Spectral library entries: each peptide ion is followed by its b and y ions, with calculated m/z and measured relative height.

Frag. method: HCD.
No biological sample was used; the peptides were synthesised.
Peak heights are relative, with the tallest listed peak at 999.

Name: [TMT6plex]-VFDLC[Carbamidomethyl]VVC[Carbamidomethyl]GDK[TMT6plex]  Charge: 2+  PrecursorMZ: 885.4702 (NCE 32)
* m/z: 591.334; Int: 999 = b3
* m/z: 376.276; Int: 929 = y1
* m/z: 329.239; Int: 569 = b1
* m/z: 708.355; Int: 440 = y4
* m/z: 807.423; Int: 350 = y5
* m/z: 1179.606; Int: 330 = y8
* m/z: 864.449; Int: 310 = b5
* m/z: 548.324; Int: 240 = y3
* m/z: 963.517; Int: 240 = b6
* m/z: 704.418; Int: 220 = b4
* m/z: 1066.522; Int: 220 = y7
* m/z: 1394.665; Int: 210 = b10
* m/z: 1441.702; Int: 210 = y10
* m/z: 476.307; Int: 200 = b2
* m/z: 1062.586; Int: 200 = b7
* m/z: 906.492; Int: 160 = y6
* m/z: 1294.633; Int: 120 = y9
* m/z: 491.303; Int: 60 = y2
* m/z: 1222.616; Int: 50 = b8
* m/z: 1279.638; Int: 20 = b9

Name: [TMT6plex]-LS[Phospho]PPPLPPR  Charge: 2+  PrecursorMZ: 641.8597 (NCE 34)
* m/z: 773.467; Int: 999 = y7
* m/z: 343.254; Int: 180 = b1
* m/z: 369.224; Int: 160 = y3
* m/z: 510.253; Int: 150 = b2
* m/z: 175.119; Int: 100 = y1
* m/z: 579.361; Int: 60 = y5
* m/z: 676.414; Int: 60 = y6
* m/z: 914.495; Int: 40 = b6
* m/z: 272.172; Int: 20 = y2

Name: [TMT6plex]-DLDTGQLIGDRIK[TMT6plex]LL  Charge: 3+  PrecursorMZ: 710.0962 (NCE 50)
* m/z: 345.197; Int: 999 = b1
* m/z: 573.308; Int: 659 = b3
* m/z: 458.281; Int: 240 = b2
* m/z: 859.436; Int: 240 = b6
* m/z: 731.377; Int: 200 = b5
* m/z: 674.356; Int: 150 = b4
* m/z: 602.444; Int: 130 = y3
* m/z: 715.528; Int: 60 = y4
* m/z: 972.520; Int: 50 = b7
* m/z: 436.318; Int: 40 = y5^2
* m/z: 1043.677; Int: 30 = y7
* m/z: 1156.761; Int: 20 = y8
* m/z: 245.186; Int: 10 = y2
* m/z: 1085.604; Int: 10 = b8
* m/z: 1269.846; Int: 10 = y9

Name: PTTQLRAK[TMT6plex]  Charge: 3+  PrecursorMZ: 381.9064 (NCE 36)
* m/z: 523.830; Int: 999 = y7^2
* m/z: 473.306; Int: 460 = y6^2
* m/z: 447.313; Int: 280 = y2
* m/z: 376.276; Int: 240 = y1
* m/z: 422.782; Int: 80 = y5^2
* m/z: 358.753; Int: 60 = y4^2
* m/z: 199.108; Int: 40 = b2
* m/z: 302.211; Int: 20 = y3^2

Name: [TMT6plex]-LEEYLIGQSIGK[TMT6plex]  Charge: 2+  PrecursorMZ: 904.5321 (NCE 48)
* m/z: 601.339; Int: 999 = b3
* m/z: 472.297; Int: 629 = b2
* m/z: 764.403; Int: 539 = b4
* m/z: 343.254; Int: 440 = b1
* m/z: 433.297; Int: 330 = y2
* m/z: 877.487; Int: 230 = b5
* m/z: 376.276; Int: 150 = y1
* m/z: 633.413; Int: 100 = y4
* m/z: 546.381; Int: 80 = y3
* m/z: 818.493; Int: 80 = y6
* m/z: 990.571; Int: 50 = b6
* m/z: 931.577; Int: 20 = y7
* m/z: 1047.592; Int: 20 = b7
* m/z: 1175.651; Int: 20 = b8
* m/z: 761.472; Int: 10 = y5

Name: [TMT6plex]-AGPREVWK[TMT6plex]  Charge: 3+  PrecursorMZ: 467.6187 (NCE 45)
* m/z: 358.229; Int: 999 = b2
* m/z: 376.276; Int: 939 = y1
* m/z: 562.355; Int: 679 = y2
* m/z: 301.207; Int: 460 = b1
* m/z: 306.195; Int: 260 = b4^2
* m/z: 661.423; Int: 170 = y3
* m/z: 370.716; Int: 140 = b5^2
* m/z: 790.466; Int: 110 = y4
* m/z: 550.824; Int: 50 = y7^2
* m/z: 740.425; Int: 40 = b5
* m/z: 420.250; Int: 30 = b6^2
* m/z: 513.290; Int: 20 = b7^2
* m/z: 1025.573; Int: 20 = b7
* m/z: 331.215; Int: 10 = y3^2
* m/z: 611.383; Int: 10 = b4

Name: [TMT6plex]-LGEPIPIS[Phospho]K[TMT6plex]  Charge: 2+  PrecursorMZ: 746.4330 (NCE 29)
* m/z: 529.318; Int: 999 = b3
* m/z: 739.455; Int: 639 = b5
* m/z: 376.276; Int: 460 = y1
* m/z: 343.254; Int: 310 = b1
* m/z: 753.411; Int: 150 = y4
* m/z: 400.276; Int: 120 = b2
* m/z: 626.371; Int: 110 = b4
* m/z: 963.548; Int: 50 = y6
* m/z: 949.592; Int: 40 = b7
* m/z: 543.274; Int: 30 = y2
* m/z: 1149.612; Int: 30 = y8

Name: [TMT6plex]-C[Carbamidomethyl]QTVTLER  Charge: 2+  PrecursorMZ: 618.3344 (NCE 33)
* m/z: 175.119; Int: 999 = y1
* m/z: 619.307; Int: 380 = b3
* m/z: 718.376; Int: 380 = b4
* m/z: 1061.550; Int: 350 = b7
* m/z: 819.423; Int: 340 = b5
* m/z: 846.468; Int: 170 = y7
* m/z: 932.507; Int: 160 = b6
* m/z: 390.201; Int: 150 = b1
* m/z: 518.259; Int: 90 = b2
* m/z: 617.362; Int: 60 = y5
* m/z: 304.162; Int: 50 = y2
* m/z: 417.246; Int: 40 = y3

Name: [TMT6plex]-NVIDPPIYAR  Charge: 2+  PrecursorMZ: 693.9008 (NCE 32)
* m/z: 716.409; Int: 999 = y6
* m/z: 671.393; Int: 729 = b4
* m/z: 443.282; Int: 90 = b2
* m/z: 344.213; Int: 80 = b1
* m/z: 175.119; Int: 50 = y1
* m/z: 556.366; Int: 50 = b3
* m/z: 768.445; Int: 20 = b5
* m/z: 978.582; Int: 20 = b7